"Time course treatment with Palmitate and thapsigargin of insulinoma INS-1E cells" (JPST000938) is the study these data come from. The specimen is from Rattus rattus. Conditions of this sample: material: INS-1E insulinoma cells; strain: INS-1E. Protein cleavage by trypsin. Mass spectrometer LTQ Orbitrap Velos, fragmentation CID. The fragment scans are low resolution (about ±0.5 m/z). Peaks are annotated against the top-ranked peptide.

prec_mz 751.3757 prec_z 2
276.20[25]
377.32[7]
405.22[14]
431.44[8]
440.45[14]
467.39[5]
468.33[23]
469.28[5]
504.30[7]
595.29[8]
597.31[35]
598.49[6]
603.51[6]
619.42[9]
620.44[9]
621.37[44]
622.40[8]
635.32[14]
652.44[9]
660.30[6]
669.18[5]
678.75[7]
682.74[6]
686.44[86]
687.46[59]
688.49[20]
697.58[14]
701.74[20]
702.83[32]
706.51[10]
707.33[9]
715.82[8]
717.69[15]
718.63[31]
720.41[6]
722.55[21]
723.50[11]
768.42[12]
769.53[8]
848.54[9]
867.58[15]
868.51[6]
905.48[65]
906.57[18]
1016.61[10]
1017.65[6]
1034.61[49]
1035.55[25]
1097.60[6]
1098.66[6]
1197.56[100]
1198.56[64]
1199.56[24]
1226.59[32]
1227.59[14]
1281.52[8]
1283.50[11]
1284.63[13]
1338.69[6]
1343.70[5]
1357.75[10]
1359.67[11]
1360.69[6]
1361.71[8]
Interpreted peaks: y2 (276.20), y3 (405.22), y5 (635.32), y7 (848.54), y8 (905.48), y9 (1034.61), b1 (468.33), b2 (597.31), b4 (768.42), b5 (867.58), b7 (1097.60), b8 (1226.59), a1 (440.45), b1 iso1 (469.28), b2 iso1 (598.49), b5 iso1 (868.51), y8 iso1 (906.57), y9 iso1 (1035.55), b8 iso1 (1227.59)
Candidates, best first: {"(itraq8)-YEGNVTEETR": "very high"}
Elemental formula: C56[13C]7H100N17[15N]O24
Precursor error: +0.4 ppm
Intensity explained: 33%
Bond coverage: 7 of 9
Precursor neutral mass: 1500.737 Da